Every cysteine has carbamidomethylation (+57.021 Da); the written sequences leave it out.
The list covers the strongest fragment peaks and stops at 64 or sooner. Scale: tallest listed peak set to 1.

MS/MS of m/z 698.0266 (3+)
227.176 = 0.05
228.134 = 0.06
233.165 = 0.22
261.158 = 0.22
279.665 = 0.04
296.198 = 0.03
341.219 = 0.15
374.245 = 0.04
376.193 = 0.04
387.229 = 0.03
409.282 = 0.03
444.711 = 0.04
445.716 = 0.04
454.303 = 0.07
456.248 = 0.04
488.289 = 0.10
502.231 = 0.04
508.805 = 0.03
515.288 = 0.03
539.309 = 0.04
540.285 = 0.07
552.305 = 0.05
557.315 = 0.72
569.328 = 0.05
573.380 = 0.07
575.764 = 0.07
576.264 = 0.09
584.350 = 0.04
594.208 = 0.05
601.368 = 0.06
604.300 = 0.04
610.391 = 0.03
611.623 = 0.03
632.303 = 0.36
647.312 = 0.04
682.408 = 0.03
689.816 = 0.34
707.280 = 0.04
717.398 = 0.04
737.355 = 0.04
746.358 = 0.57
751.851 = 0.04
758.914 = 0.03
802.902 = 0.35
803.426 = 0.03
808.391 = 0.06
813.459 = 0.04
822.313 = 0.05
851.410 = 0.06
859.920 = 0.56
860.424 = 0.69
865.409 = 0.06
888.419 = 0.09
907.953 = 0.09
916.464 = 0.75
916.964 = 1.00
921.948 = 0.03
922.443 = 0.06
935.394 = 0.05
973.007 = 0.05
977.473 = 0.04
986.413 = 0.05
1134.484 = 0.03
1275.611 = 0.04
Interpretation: FILNLLDLFDSEDPRER
Reliability: 99%
PTMs: none
Precursor mass error: -2.7 ppm
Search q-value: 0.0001
Measured neutral mass: 2091.058 Da
Matched peaks: 557.32 -> y4, 888.42 -> y7, 444.71 -> y7++, 502.23 -> y8++, 575.76 -> y9++, 632.30 -> y10++, 689.82 -> y11++, 746.36 -> y12++, 802.90 -> y13++, 859.92 -> y14++, 916.46 -> y15++, 973.01 -> y16++, 261.16 -> b2, 374.25 -> b3, 488.29 -> b4, 601.37 -> b5, 539.31 -> y4-H2O, 540.29 -> y4-NH3, 986.41 -> y8-NH3, 737.36 -> y12-H2O++, 851.41 -> y14-NH3++, 907.95 -> y15-NH3++, 584.35 -> b5-NH3, 233.17 -> a2, 573.38 -> a5, 227.18 -> IL internal, 228.13 -> LN internal, 341.22 -> ILN internal, 454.30 -> ILNL internal, 456.25 -> NLLD internal, 576.26 -> y9++ iso1, 860.42 -> y14++ iso1, 916.96 -> y15++ iso1

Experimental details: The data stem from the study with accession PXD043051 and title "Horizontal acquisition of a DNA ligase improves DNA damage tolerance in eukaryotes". The sample is from Adineta vaga. Conditions of this sample: material: whole animal soluble protein extract. For digestion, trypsin was used. Instrument: timsTOF Pro.